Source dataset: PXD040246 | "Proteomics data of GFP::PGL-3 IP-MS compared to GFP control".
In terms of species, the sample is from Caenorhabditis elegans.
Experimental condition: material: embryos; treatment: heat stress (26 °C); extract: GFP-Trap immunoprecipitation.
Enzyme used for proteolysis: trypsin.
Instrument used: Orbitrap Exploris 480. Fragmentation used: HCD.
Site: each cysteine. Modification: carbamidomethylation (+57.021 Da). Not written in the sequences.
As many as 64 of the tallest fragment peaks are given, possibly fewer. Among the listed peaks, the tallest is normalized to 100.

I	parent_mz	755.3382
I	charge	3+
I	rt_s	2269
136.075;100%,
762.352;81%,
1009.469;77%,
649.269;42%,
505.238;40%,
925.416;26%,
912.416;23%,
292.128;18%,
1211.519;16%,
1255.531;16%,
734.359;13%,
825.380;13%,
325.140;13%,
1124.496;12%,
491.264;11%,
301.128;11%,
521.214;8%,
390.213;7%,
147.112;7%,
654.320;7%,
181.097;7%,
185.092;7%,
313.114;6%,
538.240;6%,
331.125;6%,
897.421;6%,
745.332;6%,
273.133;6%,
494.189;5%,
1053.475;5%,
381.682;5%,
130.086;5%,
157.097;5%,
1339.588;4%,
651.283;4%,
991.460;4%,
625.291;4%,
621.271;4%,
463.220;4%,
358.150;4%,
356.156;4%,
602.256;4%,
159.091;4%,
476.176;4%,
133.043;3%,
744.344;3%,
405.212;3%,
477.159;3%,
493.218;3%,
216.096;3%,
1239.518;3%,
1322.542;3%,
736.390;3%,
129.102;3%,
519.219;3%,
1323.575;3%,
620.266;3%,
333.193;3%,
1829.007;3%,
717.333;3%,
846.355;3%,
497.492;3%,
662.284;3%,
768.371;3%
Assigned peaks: 147.112: y1 +K | 333.193: y2 +W | 390.213: y3 +G | 491.264: y4 +T | 654.320: y5 +Y | 768.371: y6 +N | 825.380: y7 +G | 912.416: y8 +S | 1009.469: y9 +P | 505.238: y9++ | 1124.496: y10 +D | 1211.519: y11 +S | 1339.588: y12 +Q | 301.128: b2 +HY | 358.150: b3 +G | 521.214: b4 +Y | 649.269: b5 +Q | 325.140: b5++ | 762.352: b6 +L | 381.682: b6++ | 925.416: b7 +Y | 1053.475: b8 +Q | 1255.531: b10 +SD | 129.102: y1-H2O | 130.086: y1-NH3 | 991.460: y9-H2O | 744.344: b6-H2O | 745.332: b6-NH3 | 273.133: a2 | 493.218: a4 | 621.271: a5 | 734.359: a6 | 897.421: a7 | 157.097: internal-PS-CO | 185.092: internal-PS | 216.096: internal-QS | 292.128: internal-YQ | 313.114: internal-QSD-H2O | 331.125: internal-QSD | 356.156: internal-PSGN | 405.212: internal-YQL | 494.189: internal-YQSD | 519.219: internal-PSGNY | 620.266: internal-PSGNYT | 136.075: imm Y | 159.091: imm W
Ranked matches: {"HYGYQLYQSDPSGNYTGWK": "99%"}
Modified residues: none
Chemical formula: C104H138N26O32
Theoretical neutral mass: 2262.9970 Da
Intensity explained: 91%
Species: Caenorhabditis elegans
Neutral mass: 2262.993 Da
Order taken from the database: H1-Y2